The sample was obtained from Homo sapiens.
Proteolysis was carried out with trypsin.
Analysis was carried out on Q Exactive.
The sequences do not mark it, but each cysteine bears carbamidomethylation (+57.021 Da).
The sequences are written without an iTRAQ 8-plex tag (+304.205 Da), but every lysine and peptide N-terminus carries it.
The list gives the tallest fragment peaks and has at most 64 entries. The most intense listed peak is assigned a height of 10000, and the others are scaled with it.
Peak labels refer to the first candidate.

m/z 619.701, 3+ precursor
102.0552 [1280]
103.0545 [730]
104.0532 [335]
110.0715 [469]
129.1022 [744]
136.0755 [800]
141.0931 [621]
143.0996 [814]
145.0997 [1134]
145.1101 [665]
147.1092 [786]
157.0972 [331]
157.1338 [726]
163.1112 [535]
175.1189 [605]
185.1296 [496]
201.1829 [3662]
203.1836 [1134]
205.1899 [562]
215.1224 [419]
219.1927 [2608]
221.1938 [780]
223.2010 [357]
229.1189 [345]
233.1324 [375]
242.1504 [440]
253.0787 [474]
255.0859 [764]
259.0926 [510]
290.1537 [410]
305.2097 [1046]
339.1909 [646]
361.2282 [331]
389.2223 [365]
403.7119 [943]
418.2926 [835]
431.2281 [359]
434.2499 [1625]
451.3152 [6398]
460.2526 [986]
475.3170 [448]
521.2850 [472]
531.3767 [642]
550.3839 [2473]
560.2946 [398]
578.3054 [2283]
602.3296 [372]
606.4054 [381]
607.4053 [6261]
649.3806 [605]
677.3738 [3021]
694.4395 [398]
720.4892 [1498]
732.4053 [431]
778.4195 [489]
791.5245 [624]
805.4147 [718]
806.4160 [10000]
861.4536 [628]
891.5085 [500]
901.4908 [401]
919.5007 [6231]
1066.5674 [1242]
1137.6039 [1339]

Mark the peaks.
{"102.0552": "immonium E", "129.1022": "int(GV-CO)", "157.0972": "int(GV)", "157.1338": "int(AI-CO)", "185.1296": "int(AI)", "229.1189": "int(VE)", "242.1504": "int(AIG)", "305.2097": "tag ion", "434.2499": "b1", "451.3152": "y1", "521.2850": "b2", "550.3839": "y2", "560.2946": "b3-H2O", "578.3054": "b3", "607.4053": "y3", "649.3806": "a4", "677.3738": "b4", "720.4892": "y4", "778.4195": "a5", "791.5245": "y5", "806.4160": "b5", "891.5085": "a6", "901.4908": "b6-H2O", "919.5007": "b6", "1066.5674": "b7", "1137.6039": "b8"}

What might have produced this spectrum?
ESGVELFAIGVK - 0.99

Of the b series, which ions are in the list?
b1, b2, b3, b4, b5, b6, b7 and b8.